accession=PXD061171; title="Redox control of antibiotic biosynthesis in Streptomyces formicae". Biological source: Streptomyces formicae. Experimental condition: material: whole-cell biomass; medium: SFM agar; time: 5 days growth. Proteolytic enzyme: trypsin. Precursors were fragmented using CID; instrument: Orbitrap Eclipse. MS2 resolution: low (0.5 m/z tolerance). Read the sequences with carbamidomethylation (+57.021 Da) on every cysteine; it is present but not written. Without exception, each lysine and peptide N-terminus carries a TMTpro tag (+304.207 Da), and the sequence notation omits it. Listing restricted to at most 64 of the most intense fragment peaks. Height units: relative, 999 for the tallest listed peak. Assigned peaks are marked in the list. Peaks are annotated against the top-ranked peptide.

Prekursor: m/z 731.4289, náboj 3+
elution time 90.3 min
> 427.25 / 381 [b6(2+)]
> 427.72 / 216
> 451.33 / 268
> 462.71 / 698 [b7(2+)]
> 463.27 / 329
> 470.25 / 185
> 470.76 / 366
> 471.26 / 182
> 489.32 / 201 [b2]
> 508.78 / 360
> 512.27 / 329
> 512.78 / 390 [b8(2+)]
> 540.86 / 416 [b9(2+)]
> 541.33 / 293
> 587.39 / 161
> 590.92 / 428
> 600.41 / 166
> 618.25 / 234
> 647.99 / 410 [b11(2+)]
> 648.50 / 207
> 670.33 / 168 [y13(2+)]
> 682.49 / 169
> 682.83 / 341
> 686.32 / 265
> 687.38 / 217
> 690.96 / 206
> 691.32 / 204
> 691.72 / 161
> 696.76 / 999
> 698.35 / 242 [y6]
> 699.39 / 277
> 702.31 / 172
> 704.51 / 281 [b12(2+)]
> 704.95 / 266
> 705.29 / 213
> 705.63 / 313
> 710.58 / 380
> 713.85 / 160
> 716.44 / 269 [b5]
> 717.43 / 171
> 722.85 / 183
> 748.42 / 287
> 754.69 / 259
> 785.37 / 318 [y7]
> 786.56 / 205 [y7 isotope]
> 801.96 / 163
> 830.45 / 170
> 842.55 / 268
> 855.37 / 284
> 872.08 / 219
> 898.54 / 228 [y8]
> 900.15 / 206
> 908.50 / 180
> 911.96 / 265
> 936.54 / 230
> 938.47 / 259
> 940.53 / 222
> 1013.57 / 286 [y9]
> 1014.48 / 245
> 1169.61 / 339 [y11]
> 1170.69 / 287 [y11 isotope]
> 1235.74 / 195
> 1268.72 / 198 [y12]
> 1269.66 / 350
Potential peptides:
  LAGLGHAVGVDISAPLLER: 99%
Modifications: only the fixed ones
Calculated mass: 2191.2649 Da
Error: -0.0 ppm
Bonds covered: 10 of 18
Protein: Methyltransferase (KY5_6758c, A0A291QJU3)
Precursor neutral mass: 2191.265 Da